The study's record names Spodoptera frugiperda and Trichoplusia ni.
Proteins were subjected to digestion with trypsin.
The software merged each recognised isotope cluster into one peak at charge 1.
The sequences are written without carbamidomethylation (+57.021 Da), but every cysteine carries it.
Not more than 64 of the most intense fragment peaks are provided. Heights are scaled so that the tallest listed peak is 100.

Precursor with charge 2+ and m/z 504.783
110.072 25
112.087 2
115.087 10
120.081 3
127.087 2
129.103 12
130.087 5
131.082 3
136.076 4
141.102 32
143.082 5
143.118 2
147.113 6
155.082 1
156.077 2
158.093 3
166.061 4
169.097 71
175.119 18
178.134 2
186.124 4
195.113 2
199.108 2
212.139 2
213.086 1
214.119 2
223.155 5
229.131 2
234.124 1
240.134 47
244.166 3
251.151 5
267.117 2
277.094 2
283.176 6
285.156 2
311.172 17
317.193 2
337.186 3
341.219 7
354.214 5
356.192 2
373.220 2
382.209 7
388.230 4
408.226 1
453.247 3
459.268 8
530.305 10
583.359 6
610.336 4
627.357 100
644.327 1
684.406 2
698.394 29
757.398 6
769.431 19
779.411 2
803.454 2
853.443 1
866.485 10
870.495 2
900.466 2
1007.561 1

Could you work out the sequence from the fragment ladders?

Precursor record: m/z 504.783 | charge 2+ | neutral mass 1007.551 Da.

Series: y; read from: C-terminus; start: water plus a proton (19.018):
y1 175.119: +156.101 = R
y3 317.193: +142.074 = tentatively A + A
y4 388.230: +71.037 = A
y5 459.268: +71.038 = A
y6 530.305: +71.037 = A
y7 627.357: +97.052 = P
y8 698.394: +71.037 = A
y9 769.431: +71.037 = A
y10 866.485: +97.054 = P
What is left from the last y ion to MH+: 142.07 = tentatively A + A

b-ion series, N-terminus onward, starting at 1.007 (a proton):
b2 143.082: +142.075 = tentatively A + A
b3 240.134: +97.052 = P
b4 311.172: +71.038 = A
b5 382.209: +71.037 = A

Partial sequence: <gap 142.075>PAAPAAA<gap 142.074>R.

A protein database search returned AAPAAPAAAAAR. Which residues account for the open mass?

- AA: calculated 142.074, observed 142.075
- AA: calculated 142.074, observed 142.074
Total: 1007.551 Da calculated, 1007.551 Da from the precursor.

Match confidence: 99%
Fragment assignments: 112.087 is Imm-R-NH3; 115.087 is a2; 141.102 is internal AP-CO; 143.082 is b2; 158.093 is y1-NH3; 169.097 is internal AP; 175.119 is y1; 212.139 is a3; 214.119 is internal AAA; 229.131 is y2-NH3; 240.134 is b3; 283.176 is a4; 285.156 is internal AAAA; 311.172 is b4; 317.193 is y3; 337.186 is internal PAAP; 354.214 is a5; 382.209 is b5; 388.230 is y4; 408.226 is internal PAAPA; 453.247 is internal PAAAAA; 459.268 is y5; 530.305 is y6; 610.336 is y7-NH3; 627.357 is y7; 698.394 is y8; 769.431 is y9; 866.485 is y10